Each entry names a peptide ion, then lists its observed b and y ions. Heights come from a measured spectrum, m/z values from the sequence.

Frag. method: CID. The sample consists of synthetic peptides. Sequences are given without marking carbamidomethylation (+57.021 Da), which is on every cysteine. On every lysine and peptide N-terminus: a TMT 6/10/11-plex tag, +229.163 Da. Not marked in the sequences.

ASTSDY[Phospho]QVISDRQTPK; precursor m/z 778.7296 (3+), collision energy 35
301.207 16 b1
376.276 21 y1
388.239 11 b2
429.772 100 y5(2+)
473.328 73 y2
487.285 11 y6(2+)
489.287 13 b3
530.801 51 y7(2+)
574.376 17 y3
576.319 7 b4
587.343 26 y8(2+)
636.877 11 y9(2+)
691.346 81 b5
700.907 11 y10(2+)
702.435 17 y4
816.877 15 b12(2+)
822.421 97 y11(2+)
858.536 13 y5
879.935 10 y12(2+)
880.906 17 b13(2+)
923.451 31 y13(2+)
931.430 10 b14(2+)
934.376 7 b6
973.563 14 y6
979.957 4 b15(2+)
1017.491 34 y15(2+)
1060.595 14 y7
1062.434 24 b7
1161.503 19 b8
1173.679 4 y8
1272.747 2 y9
1274.587 25 b9
1361.619 2 b10
1400.806 1 y10
1476.646 24 b11

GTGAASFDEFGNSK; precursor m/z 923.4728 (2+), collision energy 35
287.192 3 b1
376.276 10 y1
388.239 8 b2
445.261 14 b3
463.308 14 y2
516.298 28 b4
577.351 8 y3
586.793 2 y8(2+)
587.335 25 b5
634.372 27 y4
674.367 18 b6
780.381 2 y13(2+)
781.441 39 y5
821.435 11 b7
910.483 56 y6
936.462 100 b8
1025.510 22 y7
1065.505 30 b9
1172.578 17 y8
1212.573 14 b10
1259.611 29 y9
1269.595 6 b11
1330.648 18 y10
1383.638 12 b12
1401.685 6 y11
1458.706 11 y12
1470.670 8 b13
1559.754 5 y13

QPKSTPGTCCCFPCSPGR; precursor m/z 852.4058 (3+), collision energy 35
329.193 6 y3
337.158 1 y6(2+)
358.229 20 b1
406.773 4 b3(2+)
416.225 5 y4
450.289 6 b4(2+)
455.282 2 b2
500.813 27 b5(2+)
576.256 4 y5
577.850 6 b7(2+)
628.374 7 b8(2+)
673.309 51 y6
701.262 1 y11(2+)
708.389 9 b9(2+)
729.773 1 y12(2+)
778.299 24 y13(2+)
788.405 11 b10(2+)
812.539 7 b3
820.377 29 y7
828.823 3 y14(2+)
868.420 19 b11(2+)
899.571 5 b4
941.954 37 b12(2+)
980.408 9 y8
990.481 3 b13(2+)
1000.619 14 b5
1050.968 1 y16(2+)
1070.496 9 b14(2+)
1097.672 4 b6
1099.494 100 y17(2+)
1114.012 11 b15(2+)
1140.438 11 y9
1154.693 8 b7
1191.049 7 b17(2+)
1255.741 2 b8
1300.469 7 y10
1401.517 3 y11
1458.538 3 y12
1555.591 19 y13
1656.639 2 y14
1743.671 3 y15

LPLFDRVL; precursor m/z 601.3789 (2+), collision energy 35
231.170 3 y2
343.254 42 b1
387.271 33 y3
430.255 1 y7(2+)
440.307 1 b2
486.297 37 b6(2+)
502.298 3 y4
535.832 9 b7(2+)
553.391 13 b3
649.367 3 y5
700.460 8 b4
762.451 2 y6
815.486 36 b5
859.504 100 y7
971.588 1 b6

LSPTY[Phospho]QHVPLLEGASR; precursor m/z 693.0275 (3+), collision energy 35
343.254 2 b1
390.210 3 y4
421.740 1 y8(2+)
430.286 2 b2
519.252 2 y5
539.804 1 y10(2+)
568.771 60 b7(2+)
603.833 2 y11(2+)
618.305 37 b8(2+)
628.387 3 b4
632.336 3 y6
666.831 10 b9(2+)
723.373 3 b10(2+)
725.348 1 y12(2+)
745.420 2 y7
779.915 2 b11(2+)
824.398 3 y14(2+)
842.473 100 y8
844.437 11 b12(2+)
867.914 2 y15(2+)
871.416 3 b5
872.947 3 b13(2+)
908.466 1 b14(2+)
941.541 8 y9
951.982 1 b15(2+)
999.475 10 b6
1078.600 1 y10
1235.602 2 b8